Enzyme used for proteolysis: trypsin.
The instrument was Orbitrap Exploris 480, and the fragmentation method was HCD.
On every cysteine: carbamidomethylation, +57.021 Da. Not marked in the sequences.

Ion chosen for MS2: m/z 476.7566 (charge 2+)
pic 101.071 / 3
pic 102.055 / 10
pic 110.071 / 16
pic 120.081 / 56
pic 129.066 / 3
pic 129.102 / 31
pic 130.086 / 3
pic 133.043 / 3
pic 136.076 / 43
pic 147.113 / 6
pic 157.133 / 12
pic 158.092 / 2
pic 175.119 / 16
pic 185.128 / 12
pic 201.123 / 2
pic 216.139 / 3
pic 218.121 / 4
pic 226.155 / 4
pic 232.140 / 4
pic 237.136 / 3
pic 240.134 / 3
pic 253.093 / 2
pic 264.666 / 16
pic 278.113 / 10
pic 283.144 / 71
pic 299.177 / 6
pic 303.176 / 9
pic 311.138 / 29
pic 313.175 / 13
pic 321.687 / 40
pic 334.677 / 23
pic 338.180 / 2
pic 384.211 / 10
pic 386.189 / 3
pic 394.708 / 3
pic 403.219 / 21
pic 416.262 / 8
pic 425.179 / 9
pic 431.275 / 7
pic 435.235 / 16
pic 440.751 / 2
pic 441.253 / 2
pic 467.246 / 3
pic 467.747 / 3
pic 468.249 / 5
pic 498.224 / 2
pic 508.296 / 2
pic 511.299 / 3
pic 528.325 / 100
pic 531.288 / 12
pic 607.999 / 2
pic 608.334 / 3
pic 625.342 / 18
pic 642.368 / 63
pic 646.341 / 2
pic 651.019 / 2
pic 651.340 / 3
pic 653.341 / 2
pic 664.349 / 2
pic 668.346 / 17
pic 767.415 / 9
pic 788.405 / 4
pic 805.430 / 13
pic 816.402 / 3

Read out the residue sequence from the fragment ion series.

Precursor: m/z 476.7566; charge: 2+; neutral mass: 951.499 Da.

Here is the y series, read from the C-terminus and starting from water plus a proton (19.018):
y1 175.119: +156.101 = R
y2 232.140: +57.021 = G
y3 303.176: +71.036 = A
y4 431.275: +128.099 = K
y5 528.325: +97.050 = P
y6 642.368: +114.043 = N
y7 805.430: +163.062 = Y
Delta (MH+ - last y): 147.08 = F

From the N-terminus, the b series, with one proton (1.007) as its origin:
b2 311.138: +310.131 = a gap that could be F + Y
b3 425.179: +114.041 = N

The spectrum matches FYNPKAGR, whose calculated mass is 951.493 Da.

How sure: 99%
Peak annotations:
internal AG-CO: 101.07
F immonium: 120.08
internal AG: 129.07
Y immonium: 136.08
y(1)-NH3: 158.09
y(1): 175.12
y(4)++: 216.14
internal PK: 226.16
y(2): 232.14
y(5)++: 264.67
internal YN: 278.11
a(2): 283.14
y(3): 303.18
b(2): 311.14
y(6)-NH3++: 313.18
y(6)++: 321.69
y(7)-NH3++: 394.71
y(7)++: 403.22
b(3): 425.18
y(4): 431.28
p-H2O++: 467.75
y(5)-NH3: 511.30
y(5): 528.33
y(6)-NH3: 625.34
y(6): 642.37
y(7)-NH3: 788.41
y(7): 805.43